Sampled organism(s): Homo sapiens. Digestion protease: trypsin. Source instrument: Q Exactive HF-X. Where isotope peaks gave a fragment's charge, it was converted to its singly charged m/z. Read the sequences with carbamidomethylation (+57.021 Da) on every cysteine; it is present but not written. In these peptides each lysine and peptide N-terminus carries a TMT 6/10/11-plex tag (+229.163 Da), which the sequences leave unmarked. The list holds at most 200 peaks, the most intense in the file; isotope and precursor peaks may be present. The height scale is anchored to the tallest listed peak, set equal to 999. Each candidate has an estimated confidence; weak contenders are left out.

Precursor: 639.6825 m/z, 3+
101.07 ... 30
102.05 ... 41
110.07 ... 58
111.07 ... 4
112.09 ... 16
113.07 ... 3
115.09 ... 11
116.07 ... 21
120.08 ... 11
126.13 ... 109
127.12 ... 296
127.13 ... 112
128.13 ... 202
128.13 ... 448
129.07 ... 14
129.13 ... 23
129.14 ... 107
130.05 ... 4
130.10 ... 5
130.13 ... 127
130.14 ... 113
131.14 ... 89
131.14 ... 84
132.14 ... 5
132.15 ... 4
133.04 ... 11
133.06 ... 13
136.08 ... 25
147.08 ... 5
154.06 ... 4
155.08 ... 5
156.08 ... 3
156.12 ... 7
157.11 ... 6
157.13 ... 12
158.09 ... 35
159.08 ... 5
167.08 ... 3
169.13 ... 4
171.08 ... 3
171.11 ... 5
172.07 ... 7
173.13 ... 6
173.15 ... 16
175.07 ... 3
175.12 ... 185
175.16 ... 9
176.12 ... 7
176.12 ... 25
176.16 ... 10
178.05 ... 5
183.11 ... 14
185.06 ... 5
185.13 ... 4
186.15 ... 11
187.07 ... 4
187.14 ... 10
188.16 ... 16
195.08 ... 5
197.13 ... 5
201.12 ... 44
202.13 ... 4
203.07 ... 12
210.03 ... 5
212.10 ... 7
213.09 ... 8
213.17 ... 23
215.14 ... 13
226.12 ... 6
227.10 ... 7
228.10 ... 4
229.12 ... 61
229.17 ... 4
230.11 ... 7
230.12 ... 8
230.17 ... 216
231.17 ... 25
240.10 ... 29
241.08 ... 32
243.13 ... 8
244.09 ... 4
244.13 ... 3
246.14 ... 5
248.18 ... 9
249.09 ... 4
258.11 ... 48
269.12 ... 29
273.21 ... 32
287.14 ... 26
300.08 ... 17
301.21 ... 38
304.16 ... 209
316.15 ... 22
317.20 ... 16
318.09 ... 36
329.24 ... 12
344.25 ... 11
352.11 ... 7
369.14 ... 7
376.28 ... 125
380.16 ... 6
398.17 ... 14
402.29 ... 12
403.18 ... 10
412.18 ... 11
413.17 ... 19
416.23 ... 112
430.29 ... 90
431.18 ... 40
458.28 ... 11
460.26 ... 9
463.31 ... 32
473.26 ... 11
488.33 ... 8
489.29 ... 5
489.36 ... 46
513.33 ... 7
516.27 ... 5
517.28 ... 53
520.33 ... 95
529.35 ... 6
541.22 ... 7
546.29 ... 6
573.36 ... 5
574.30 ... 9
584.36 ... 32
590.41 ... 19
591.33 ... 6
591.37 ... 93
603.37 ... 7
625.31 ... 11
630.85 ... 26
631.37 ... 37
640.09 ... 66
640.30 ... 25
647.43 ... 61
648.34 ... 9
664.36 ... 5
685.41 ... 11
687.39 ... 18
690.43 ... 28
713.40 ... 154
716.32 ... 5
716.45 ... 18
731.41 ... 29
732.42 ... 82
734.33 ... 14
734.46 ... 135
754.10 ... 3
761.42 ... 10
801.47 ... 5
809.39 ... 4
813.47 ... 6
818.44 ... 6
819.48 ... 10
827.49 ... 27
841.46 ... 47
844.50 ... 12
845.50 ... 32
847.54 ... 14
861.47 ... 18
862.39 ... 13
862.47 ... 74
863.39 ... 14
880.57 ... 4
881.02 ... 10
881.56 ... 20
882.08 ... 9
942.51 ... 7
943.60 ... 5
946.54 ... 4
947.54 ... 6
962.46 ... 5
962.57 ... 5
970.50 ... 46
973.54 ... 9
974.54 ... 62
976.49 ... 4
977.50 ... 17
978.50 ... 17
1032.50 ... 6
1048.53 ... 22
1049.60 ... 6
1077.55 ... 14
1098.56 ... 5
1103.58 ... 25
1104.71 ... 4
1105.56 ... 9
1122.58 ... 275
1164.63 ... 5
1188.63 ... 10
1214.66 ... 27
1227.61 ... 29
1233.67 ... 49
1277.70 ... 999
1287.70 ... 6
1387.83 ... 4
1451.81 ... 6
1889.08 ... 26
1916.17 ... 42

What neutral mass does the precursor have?
With 1.00728 as the proton mass, (m/z − 1.00728) × 3 = 1916.026 Da.

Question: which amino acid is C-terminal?
Lysine, i.e. K.

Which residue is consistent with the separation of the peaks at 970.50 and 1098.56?
Between the peaks lies a gap of 128.06, matching glutamine (Q), for which the residue mass is 128.06.

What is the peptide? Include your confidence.
SLPGEQEQEVAGSK
Reliability: secure

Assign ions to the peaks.
| m/z | ion |
|---|---|
| 376.28 | y1 |
| 463.31 | y2 |
| 520.33 | y3 |
| 591.37 | y4 |
| 690.43 | y5 |
| 819.48 | y6 |
| 947.54 | y7 |
| 317.20 | b1 |
| 430.29 | b2 |
| 584.36 | b4 |
| 713.40 | b5 |
| 841.46 | b6 |
| 970.50 | b7 |
| 1098.56 | b8 |
| 1227.61 | b9 |
| 573.36 | y4-H2O |
| 801.47 | y6-H2O |
| 402.29 | a2 |
| 685.41 | a5 |
| 813.47 | a6 |
| 942.51 | a7 |
| 101.07 | imm. Q |
| 102.05 | imm. E |
| 230.17 | whole tag |
| 126.13 | tag reporter |
| 127.12 | tag reporter |
| 127.13 | tag reporter |
| 128.13 | tag reporter |
| 128.13 | tag reporter |
| 129.13 | tag reporter |
| 129.14 | tag reporter |
| 130.13 | tag reporter |
| 130.14 | tag reporter |
| 131.14 | tag reporter |
| 131.14 | tag reporter |
| 132.14 | tag reporter M+1 |
| 132.15 | tag reporter M+1 |
| 231.17 | whole tag M+1 |

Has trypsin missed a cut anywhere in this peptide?
It has none.

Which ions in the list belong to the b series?
b1, b2, b4, b5, b6, b7, b8 and b9.